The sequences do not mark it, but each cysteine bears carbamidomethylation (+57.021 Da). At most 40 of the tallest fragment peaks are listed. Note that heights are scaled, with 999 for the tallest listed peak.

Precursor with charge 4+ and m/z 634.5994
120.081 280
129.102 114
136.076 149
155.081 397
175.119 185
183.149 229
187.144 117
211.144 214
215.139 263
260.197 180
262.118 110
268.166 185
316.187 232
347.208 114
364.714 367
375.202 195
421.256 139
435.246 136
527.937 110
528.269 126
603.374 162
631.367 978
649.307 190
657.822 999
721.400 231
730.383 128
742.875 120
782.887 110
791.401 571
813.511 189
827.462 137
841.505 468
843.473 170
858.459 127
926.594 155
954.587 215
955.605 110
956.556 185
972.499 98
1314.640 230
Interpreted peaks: y1 175.119, y6 721.400, y7 858.459, y8 972.499, y11 1314.640, y11++ 657.822, y13++ 742.875, y14++ 791.401, y14+++ 527.937, b3 435.246, b5 631.367, b5++ 316.187, b6++ 364.714, b7 841.505, b7++ 421.256, b8 954.587, y11-NH3++ 649.307, y14-NH3++ 782.887, a5 603.374, a7 813.511, a8 926.594, int. PG 155.081, int. IP-CO 183.149, int. IP 211.144, int. LPG 268.166, Imm-Y 136.076, y14+++ 13C 528.269
Leading candidate: [+27.9949]-HRIPVPILPGLPMNNHGNYIVR [favoured]
Neutral mass: 2534.368 Da

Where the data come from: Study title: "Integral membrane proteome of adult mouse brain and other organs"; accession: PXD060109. organism=Mus musculus. Experimental condition: genotype: wild type; material: heart; extract: integral membrane fraction (carbonate-extracted); time: adult. Proteins were cut into peptides with trypsin.